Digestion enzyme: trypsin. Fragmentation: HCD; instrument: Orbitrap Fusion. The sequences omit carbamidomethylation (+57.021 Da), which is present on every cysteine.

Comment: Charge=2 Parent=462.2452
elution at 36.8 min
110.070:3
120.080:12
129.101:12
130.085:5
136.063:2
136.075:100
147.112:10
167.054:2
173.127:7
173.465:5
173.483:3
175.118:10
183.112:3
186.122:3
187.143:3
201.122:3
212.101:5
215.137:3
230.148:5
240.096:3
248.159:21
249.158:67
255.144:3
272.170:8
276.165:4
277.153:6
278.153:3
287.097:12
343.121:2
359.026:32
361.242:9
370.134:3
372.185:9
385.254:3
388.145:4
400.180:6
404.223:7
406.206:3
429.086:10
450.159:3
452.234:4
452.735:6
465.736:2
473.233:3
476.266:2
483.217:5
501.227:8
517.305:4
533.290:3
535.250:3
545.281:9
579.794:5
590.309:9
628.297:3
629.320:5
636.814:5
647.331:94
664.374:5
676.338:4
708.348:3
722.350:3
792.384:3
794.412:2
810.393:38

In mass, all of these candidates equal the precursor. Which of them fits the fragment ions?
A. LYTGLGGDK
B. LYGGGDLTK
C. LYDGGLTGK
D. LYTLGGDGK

B, LYGGGDLTK.

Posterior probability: 99%
Fragment assignments: 129.101 is y_1-H2O, 130.085 is y_1-NH3, 136.075 is Imm-Y, 147.112 is y_1, 187.143 is internal LT-CO, 215.137 is internal LT, 230.148 is y_2-H2O, 248.159 is y_2, 249.158 is a_2, 277.153 is b_2, 287.097 is internal GGGD, 361.242 is y_3, 476.266 is y_4, 533.290 is y_5, 590.309 is y_6, 629.320 is y_7-H2O, 647.331 is y_7, 792.384 is y_8-H2O, 810.393 is y_8